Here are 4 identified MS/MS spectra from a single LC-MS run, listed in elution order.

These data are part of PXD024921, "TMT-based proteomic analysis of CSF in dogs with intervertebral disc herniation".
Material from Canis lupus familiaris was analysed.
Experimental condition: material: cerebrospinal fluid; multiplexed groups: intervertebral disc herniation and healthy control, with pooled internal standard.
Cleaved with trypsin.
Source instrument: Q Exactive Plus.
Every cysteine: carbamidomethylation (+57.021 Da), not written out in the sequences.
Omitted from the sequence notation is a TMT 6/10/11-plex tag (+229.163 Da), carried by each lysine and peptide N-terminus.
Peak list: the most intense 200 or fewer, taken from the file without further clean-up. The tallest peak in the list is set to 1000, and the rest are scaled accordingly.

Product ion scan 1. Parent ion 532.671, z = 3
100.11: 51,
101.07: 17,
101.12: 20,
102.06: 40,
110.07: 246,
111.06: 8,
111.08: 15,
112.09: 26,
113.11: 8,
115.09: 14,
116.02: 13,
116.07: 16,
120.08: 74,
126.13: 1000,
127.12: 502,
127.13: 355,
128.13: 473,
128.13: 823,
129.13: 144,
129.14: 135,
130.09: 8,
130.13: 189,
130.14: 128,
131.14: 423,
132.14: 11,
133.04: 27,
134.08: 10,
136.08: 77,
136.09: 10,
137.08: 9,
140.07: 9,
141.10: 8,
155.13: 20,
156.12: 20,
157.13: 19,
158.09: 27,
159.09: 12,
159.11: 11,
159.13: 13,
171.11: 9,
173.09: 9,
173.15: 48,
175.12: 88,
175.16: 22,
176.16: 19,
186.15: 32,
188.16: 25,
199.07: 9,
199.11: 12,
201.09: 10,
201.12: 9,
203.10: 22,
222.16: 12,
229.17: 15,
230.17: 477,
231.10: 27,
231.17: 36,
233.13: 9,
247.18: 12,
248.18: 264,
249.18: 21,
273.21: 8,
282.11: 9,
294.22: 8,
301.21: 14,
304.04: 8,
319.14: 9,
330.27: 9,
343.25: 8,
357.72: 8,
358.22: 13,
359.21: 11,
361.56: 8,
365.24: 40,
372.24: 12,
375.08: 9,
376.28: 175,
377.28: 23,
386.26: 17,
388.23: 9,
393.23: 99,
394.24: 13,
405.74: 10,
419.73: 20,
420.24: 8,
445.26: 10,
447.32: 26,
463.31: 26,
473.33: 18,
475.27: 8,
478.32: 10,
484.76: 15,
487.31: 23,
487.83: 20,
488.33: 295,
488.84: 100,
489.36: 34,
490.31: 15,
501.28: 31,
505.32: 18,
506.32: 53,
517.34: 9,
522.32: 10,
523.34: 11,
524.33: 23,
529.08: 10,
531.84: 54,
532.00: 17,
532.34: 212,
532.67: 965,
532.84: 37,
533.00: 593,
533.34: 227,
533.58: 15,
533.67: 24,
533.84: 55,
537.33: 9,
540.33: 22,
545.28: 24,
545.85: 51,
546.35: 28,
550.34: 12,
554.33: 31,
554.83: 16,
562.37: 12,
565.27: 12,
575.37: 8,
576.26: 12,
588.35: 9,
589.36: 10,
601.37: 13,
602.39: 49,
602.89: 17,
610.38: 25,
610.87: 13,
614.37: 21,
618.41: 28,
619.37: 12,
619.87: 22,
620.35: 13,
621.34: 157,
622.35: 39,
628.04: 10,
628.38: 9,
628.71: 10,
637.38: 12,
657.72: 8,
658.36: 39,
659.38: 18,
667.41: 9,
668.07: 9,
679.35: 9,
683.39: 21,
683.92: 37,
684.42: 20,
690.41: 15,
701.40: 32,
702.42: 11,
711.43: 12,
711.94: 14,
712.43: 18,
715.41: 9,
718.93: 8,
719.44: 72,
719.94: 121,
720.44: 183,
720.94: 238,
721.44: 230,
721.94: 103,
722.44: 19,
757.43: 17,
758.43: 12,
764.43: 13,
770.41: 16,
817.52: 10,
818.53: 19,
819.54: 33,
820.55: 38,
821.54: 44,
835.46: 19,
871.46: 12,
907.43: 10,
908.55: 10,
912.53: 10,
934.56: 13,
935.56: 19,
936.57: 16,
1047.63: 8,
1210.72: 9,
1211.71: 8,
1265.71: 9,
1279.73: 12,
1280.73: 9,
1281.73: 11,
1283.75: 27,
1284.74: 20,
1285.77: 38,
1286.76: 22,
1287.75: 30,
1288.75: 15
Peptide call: YIN(deam)KEIK
Certainty: 0.99
Not ruled out: n/a
Formula: C66[13C]12H129N12[15N]3O19
Annotated peaks:
m/z 376.28: y1
m/z 489.36: y2
m/z 618.41: y3
m/z 488.33: y4(2+)
m/z 545.85: y5(2+)
m/z 602.39: y6(2+)
m/z 393.23: b1
m/z 506.32: b2
m/z 621.34: b3
m/z 554.33: b5(2+)
m/z 610.87: b6(2+)
m/z 537.33: y5-17(2+)
m/z 365.24: a1
m/z 478.32: a2
m/z 532.67: parent(3+)
m/z 102.06: immonium E
m/z 136.08: immonium Y
m/z 230.17: intact tag
m/z 126.13: reporter
m/z 127.12: reporter
m/z 127.13: reporter
m/z 128.13: reporter
m/z 128.13: reporter
m/z 129.13: reporter
m/z 129.14: reporter
m/z 130.13: reporter
m/z 130.14: reporter
m/z 131.14: reporter
m/z 132.14: reporter 13C
m/z 137.08: immonium Y 13C
m/z 231.17: intact tag 13C
m/z 377.28: y1 13C
m/z 394.24: b1 13C
m/z 488.84: y4(2+) 13C
m/z 533.00: parent(3+) 13C
m/z 533.34: parent(3+) 13C2
m/z 533.67: parent(3+) 13C3
m/z 546.35: y5(2+) 13C
m/z 554.83: b5(2+) 13C
m/z 602.89: y6(2+) 13C
m/z 622.35: b3 13C

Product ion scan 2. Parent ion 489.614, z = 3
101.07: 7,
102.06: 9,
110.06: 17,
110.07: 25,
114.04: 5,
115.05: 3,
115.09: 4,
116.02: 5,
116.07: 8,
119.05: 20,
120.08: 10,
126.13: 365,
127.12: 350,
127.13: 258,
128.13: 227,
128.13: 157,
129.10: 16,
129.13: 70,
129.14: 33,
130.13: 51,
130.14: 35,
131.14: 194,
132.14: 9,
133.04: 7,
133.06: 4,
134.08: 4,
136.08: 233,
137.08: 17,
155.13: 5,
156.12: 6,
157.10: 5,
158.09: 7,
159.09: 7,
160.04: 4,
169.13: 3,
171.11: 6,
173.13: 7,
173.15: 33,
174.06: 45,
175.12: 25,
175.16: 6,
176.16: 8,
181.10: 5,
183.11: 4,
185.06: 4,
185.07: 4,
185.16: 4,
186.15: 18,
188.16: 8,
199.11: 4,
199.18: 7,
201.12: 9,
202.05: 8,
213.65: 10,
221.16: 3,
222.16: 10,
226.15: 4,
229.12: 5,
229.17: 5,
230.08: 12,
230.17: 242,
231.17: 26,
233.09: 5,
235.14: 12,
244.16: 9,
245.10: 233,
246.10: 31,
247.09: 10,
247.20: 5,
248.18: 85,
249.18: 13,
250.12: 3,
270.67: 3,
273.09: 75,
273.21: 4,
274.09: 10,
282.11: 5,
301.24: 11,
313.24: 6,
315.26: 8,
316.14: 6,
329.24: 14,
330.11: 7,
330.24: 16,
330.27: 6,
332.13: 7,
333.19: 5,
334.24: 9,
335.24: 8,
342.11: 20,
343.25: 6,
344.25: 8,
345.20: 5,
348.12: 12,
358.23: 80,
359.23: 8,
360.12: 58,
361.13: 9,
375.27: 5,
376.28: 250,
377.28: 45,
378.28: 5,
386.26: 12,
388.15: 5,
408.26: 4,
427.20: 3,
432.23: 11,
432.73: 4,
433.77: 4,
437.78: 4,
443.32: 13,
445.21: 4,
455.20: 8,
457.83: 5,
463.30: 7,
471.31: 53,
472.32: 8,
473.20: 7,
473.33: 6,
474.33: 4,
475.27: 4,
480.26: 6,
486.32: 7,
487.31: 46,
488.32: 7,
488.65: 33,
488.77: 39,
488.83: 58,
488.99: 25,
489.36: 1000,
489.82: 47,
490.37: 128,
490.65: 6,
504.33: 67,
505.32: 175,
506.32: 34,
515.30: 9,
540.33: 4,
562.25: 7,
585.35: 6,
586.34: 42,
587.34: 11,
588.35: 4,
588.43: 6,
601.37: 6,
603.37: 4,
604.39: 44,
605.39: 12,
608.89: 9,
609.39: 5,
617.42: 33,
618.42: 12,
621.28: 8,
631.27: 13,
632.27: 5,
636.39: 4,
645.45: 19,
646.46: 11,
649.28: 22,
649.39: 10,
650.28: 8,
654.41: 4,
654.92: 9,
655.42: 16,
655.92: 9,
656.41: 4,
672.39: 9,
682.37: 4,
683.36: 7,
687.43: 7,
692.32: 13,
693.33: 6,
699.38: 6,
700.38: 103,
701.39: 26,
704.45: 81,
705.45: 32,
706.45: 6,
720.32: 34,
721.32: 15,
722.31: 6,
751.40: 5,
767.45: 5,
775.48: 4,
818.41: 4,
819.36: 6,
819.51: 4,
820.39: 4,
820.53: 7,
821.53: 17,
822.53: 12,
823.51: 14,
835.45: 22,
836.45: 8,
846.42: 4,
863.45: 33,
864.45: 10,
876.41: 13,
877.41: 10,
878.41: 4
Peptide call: QIN(deam)NYVEK
Certainty: 0.90
Not ruled out: QINN(deam)YVEK (prob. 0.10)
Formula: C60[13C]8H109N13[15N]2O20
Annotated peaks (first sequence):
m/z 376.28: y1
m/z 505.32: y2
m/z 604.39: y3
m/z 767.45: y4
m/z 358.23: b1
m/z 471.31: b2
m/z 586.34: b3
m/z 700.38: b4
m/z 863.45: b5
m/z 487.31: y2-18
m/z 244.16: y2-18(2+)
m/z 682.37: b4-18
m/z 683.36: b4-17
m/z 846.42: b5-17
m/z 330.24: a1
m/z 443.32: a2
m/z 672.39: a4
m/z 835.45: a5
m/z 101.07: immonium Q
m/z 102.06: immonium E
m/z 136.08: immonium Y
m/z 230.17: intact tag
m/z 126.13: reporter
m/z 127.12: reporter
m/z 127.13: reporter
m/z 128.13: reporter
m/z 128.13: reporter
m/z 129.13: reporter
m/z 129.14: reporter
m/z 130.13: reporter
m/z 130.14: reporter
m/z 131.14: reporter
m/z 132.14: reporter 13C
m/z 137.08: immonium Y 13C
m/z 231.17: intact tag 13C
m/z 359.23: b1 13C
m/z 377.28: y1 13C
m/z 378.28: y1 13C2
m/z 472.32: b2 13C
m/z 506.32: y2 13C
m/z 587.34: b3 13C
m/z 588.35: b3 13C2
m/z 605.39: y3 13C
m/z 701.39: b4 13C
m/z 836.45: a5 13C
m/z 864.45: b5 13C

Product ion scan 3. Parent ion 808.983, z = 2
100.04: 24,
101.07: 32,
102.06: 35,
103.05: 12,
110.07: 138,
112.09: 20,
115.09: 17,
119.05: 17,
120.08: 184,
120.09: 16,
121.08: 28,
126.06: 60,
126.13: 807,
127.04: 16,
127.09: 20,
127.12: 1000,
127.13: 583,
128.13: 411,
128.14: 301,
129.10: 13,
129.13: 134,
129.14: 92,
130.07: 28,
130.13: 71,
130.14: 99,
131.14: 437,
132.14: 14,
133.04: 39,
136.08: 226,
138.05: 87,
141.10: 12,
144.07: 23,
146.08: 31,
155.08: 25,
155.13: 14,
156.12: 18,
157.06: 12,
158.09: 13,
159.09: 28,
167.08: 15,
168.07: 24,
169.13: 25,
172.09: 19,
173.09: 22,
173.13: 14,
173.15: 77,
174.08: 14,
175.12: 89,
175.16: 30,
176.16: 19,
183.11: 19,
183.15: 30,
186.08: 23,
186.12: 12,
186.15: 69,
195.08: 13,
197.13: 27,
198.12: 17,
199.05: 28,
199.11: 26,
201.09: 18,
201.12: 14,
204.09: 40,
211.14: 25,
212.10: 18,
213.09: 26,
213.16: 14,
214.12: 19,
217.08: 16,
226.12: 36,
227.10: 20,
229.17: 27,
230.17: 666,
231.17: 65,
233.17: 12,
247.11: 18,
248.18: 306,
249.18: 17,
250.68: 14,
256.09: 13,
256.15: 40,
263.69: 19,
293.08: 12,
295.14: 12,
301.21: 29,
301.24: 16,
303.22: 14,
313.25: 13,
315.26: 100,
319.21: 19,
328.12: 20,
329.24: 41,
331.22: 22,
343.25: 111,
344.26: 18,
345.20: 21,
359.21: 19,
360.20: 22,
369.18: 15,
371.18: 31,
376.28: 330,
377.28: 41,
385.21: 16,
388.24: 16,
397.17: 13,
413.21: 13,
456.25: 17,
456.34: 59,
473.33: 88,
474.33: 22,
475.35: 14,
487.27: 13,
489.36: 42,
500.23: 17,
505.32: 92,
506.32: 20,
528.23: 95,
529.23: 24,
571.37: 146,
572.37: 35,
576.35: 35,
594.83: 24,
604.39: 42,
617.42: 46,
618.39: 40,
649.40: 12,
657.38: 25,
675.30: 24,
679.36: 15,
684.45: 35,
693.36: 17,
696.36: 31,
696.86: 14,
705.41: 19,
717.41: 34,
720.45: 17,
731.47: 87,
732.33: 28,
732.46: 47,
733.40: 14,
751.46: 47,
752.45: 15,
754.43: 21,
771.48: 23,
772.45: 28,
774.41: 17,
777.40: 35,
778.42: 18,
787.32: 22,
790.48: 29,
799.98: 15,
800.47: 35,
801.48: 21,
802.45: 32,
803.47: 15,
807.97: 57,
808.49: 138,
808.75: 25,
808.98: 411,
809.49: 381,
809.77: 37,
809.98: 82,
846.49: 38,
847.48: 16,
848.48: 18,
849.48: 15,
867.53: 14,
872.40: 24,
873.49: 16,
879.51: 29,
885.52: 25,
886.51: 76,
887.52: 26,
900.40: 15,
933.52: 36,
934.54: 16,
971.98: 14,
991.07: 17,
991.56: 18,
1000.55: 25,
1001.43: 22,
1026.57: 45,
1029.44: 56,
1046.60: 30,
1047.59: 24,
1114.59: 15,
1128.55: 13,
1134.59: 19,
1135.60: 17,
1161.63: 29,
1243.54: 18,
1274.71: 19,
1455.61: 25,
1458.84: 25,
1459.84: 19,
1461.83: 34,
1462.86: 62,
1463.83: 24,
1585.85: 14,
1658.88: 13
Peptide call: ILDLSN(deam)NQLK
Certainty: 0.98
Not ruled out: n/a
Formula: C66[13C]8H127N15[15N]2O22
Annotated peaks:
m/z 376.28: y1
m/z 489.36: y2
m/z 617.42: y3
m/z 731.47: y4
m/z 846.49: y5
m/z 933.52: y6
m/z 1046.60: y7
m/z 1161.63: y8
m/z 1274.71: y9
m/z 343.25: b1
m/z 456.34: b2
m/z 571.37: b3
m/z 684.45: b4
m/z 771.48: b5
m/z 886.51: b6
m/z 1000.55: b7
m/z 315.26: a1
m/z 799.98: parent-18(2+)
m/z 800.47: parent-17(2+)
m/z 808.98: parent(2+)
m/z 101.07: immonium Q
m/z 230.17: intact tag
m/z 126.13: reporter
m/z 127.12: reporter
m/z 127.13: reporter
m/z 128.13: reporter
m/z 128.14: reporter
m/z 129.13: reporter
m/z 129.14: reporter
m/z 130.13: reporter
m/z 130.14: reporter
m/z 131.14: reporter
m/z 132.14: reporter 13C
m/z 231.17: intact tag 13C
m/z 344.26: b1 13C
m/z 377.28: y1 13C
m/z 572.37: b3 13C
m/z 809.49: parent(2+) 13C
m/z 847.48: y5 13C

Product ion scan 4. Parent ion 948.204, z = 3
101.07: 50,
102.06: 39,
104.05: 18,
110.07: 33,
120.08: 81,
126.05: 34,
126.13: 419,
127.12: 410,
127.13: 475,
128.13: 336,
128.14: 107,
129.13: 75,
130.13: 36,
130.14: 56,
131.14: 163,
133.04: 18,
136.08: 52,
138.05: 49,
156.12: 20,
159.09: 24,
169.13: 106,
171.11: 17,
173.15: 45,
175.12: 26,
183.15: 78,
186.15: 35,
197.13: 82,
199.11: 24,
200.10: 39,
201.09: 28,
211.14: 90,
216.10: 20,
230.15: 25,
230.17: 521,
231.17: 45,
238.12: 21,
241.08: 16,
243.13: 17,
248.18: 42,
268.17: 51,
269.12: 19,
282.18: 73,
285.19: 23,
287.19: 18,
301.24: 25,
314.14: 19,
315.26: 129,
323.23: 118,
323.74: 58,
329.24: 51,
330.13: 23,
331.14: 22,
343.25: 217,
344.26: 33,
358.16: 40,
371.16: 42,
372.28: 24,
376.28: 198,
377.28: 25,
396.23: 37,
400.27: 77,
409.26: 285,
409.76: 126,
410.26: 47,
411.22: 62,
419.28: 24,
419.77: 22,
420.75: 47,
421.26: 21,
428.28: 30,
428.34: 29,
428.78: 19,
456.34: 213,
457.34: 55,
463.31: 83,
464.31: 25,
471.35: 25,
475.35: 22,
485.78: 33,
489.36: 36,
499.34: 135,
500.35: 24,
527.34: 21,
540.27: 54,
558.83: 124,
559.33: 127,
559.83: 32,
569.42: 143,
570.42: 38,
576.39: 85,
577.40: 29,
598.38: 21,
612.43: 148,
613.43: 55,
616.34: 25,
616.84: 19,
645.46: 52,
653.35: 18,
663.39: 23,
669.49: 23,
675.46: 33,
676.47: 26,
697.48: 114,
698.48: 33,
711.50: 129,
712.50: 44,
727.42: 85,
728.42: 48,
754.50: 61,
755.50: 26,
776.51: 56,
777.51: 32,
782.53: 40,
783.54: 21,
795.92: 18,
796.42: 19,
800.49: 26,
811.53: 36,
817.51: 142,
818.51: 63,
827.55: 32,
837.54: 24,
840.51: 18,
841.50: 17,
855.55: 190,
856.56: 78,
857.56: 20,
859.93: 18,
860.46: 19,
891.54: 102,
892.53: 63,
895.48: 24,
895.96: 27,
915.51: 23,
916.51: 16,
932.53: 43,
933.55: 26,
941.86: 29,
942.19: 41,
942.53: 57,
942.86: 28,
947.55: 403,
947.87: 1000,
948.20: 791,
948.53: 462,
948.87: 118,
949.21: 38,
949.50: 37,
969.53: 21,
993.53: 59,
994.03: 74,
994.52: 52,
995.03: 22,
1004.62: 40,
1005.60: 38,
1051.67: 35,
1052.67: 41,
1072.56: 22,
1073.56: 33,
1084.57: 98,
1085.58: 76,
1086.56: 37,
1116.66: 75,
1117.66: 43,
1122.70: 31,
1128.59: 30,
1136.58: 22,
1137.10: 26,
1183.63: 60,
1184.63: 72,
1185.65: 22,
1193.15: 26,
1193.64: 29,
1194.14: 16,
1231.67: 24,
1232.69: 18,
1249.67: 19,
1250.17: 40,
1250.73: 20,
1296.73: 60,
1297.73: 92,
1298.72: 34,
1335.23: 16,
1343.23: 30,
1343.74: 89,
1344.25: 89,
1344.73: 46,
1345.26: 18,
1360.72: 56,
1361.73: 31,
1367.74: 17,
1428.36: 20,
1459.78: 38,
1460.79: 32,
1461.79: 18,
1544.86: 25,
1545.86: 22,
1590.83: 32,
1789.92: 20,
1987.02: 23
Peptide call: ILLQGTPVAQMVEDAIDGDRLK with an M+2 precursor
Certainty: 0.98
Not ruled out: n/a
Formula: C119[13C]8H216N30[15N]2O38S
Annotated peaks:
m/z 376.28: y1
m/z 489.36: y2
m/z 645.46: y3
m/z 323.23: y3(2+)
m/z 817.51: y5
m/z 409.26: y5(2+)
m/z 932.53: y6
m/z 1116.66: y8
m/z 558.83: y8(2+)
m/z 1231.67: y9
m/z 616.34: y9(2+)
m/z 1360.72: y10
m/z 1459.78: y11
m/z 1590.83: y12
m/z 795.92: y12(2+)
m/z 1789.92: y14
m/z 895.48: y14(2+)
m/z 993.53: y16(2+)
m/z 1072.56: y18(2+)
m/z 1193.15: y20(2+)
m/z 1249.67: y21(2+)
m/z 343.25: b1
m/z 456.34: b2
m/z 569.42: b3
m/z 697.48: b4
m/z 754.50: b5
m/z 855.55: b6
m/z 1051.67: b8
m/z 1122.70: b9
m/z 471.35: y2-18
m/z 800.49: y5-17
m/z 915.51: y6-17
m/z 1184.63: y20-17(2+)
m/z 837.54: b6-18
m/z 315.26: a1
m/z 428.34: a2
m/z 669.49: a4
m/z 827.55: a6
m/z 941.86: parent-17(3+)
m/z 268.17: int. PVA
m/z 331.14: int. AQM
m/z 396.23: int. PVAQ
m/z 101.07: immonium Q
m/z 102.06: immonium E
m/z 104.05: immonium M
m/z 230.17: intact tag
m/z 126.13: reporter
m/z 127.12: reporter
m/z 127.13: reporter
m/z 128.13: reporter
m/z 128.14: reporter
m/z 129.13: reporter
m/z 130.13: reporter
m/z 130.14: reporter
m/z 131.14: reporter
m/z 231.17: intact tag 13C
m/z 323.74: y3(2+) 13C
m/z 344.26: b1 13C
m/z 377.28: y1 13C
m/z 409.76: y5(2+) 13C
m/z 410.26: y5(2+) 13C2
m/z 457.34: b2 13C
m/z 559.33: y8(2+) 13C
m/z 559.83: y8(2+) 13C2
m/z 570.42: b3 13C
m/z 616.84: y9(2+) 13C
m/z 698.48: b4 13C
m/z 755.50: b5 13C
m/z 796.42: y12(2+) 13C
m/z 818.51: y5 13C
m/z 856.56: b6 13C
m/z 857.56: b6 13C2
m/z 916.51: y6-17 13C
m/z 942.19: parent-17(3+) 13C
m/z 942.53: parent-17(3+) 13C2
m/z 994.03: y16(2+) 13C
m/z 1052.67: b8 13C
m/z 1117.66: y8 13C
m/z 1193.64: y20(2+) 13C
m/z 1194.14: y20(2+) 13C2
m/z 1250.17: y21(2+) 13C
m/z 1361.73: y10 13C
m/z 1460.79: y11 13C
m/z 1461.79: y11 13C2